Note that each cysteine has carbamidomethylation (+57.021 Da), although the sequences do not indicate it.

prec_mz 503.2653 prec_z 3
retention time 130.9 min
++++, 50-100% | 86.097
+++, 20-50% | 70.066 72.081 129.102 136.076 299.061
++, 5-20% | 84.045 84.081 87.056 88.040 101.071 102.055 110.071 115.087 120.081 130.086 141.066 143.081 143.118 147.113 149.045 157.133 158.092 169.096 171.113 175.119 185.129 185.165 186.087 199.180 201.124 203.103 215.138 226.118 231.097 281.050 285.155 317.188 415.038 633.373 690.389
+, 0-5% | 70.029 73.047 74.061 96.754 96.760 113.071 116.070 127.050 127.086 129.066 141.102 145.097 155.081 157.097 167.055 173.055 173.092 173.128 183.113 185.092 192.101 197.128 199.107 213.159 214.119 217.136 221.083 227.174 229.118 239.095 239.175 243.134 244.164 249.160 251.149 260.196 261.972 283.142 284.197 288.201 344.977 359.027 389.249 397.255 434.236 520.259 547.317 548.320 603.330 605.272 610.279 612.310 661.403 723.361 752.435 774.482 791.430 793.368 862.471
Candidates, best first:
1. NAVALDGDGNALHIK | secure, 99%
Modified residues: none
Elemental formula: C64H106N20O22
Error: -3.3 ppm
From protein: Transcription elongation factor SPT5 (TRIADDRAFT_32870, B3SBS3)
Position in protein: 410-424
Observed mass: 1506.774 Da
Residues the ladder does not order: N1-A2, A4-L5, D6-G7, G9-L12
Labelled peaks: 72.081 -> imm V; 74.061 -> y1(2+); 84.081 -> imm K-NH3; 86.097 -> imm L/I; 87.056 -> a1; 88.040 -> imm D; 110.071 -> imm H; 129.102 -> y1-H2O; 130.086 -> y1-NH3; 147.113 -> y1; 158.092 -> a2; 186.087 -> b2; 260.196 -> y2; 284.197 -> internal VAL; 285.155 -> b3; 397.255 -> y3; 434.236 -> y8(2+); 520.259 -> y10(2+); 752.435 -> y7

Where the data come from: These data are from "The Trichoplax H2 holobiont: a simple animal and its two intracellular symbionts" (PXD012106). The sample under study is from Trichoplax sp. H2. Sample details: material: whole animals. Protease: trypsin. Acquisition details: instrument Q Exactive, fragmentation HCD.